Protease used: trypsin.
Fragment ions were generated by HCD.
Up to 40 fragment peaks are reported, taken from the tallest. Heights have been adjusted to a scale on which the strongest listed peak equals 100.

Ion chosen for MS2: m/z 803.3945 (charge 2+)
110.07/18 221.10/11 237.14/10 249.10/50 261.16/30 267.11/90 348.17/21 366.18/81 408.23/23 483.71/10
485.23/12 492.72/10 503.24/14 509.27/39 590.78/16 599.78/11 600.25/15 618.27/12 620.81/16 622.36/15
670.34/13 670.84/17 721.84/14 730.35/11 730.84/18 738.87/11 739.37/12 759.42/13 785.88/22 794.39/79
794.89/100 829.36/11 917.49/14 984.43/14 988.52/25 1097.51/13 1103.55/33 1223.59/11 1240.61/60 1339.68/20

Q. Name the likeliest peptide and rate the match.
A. EHVHN[Deamidated]ASAHLTFNK (prob. 99%)

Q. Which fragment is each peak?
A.
mz,ion
261.16,y2
408.23,y3
509.27,y4
622.36,y5
759.42,y6
917.49,y8
988.52,y9
1103.55,y10
1240.61,y11
620.81,y11^2
1339.68,y12
670.34,y12^2
738.87,y13^2
267.11,b2
366.18,b3
503.24,b4
618.27,b5
984.43,b9
492.72,b9^2
1097.51,b10
599.78,b11^2
730.35,b13^2
1223.59,y11-NH3
249.10,b2-H2O
348.17,b3-H2O
485.23,b4-H2O
600.25,b5-H2O
829.36,b8-H2O
483.71,b9-H2O^2
590.78,b11-H2O^2
721.84,b13-NH3^2
794.39,precursor-H2O^2
794.89,precursor-NH3^2
237.14,internal HV
110.07,imm H
670.84,y12^2 13C
730.84,b13^2 13C
739.37,y13^2 13C

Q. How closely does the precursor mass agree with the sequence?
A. Since the calculated m/z is 803.3921, the error works out to +3.0 ppm.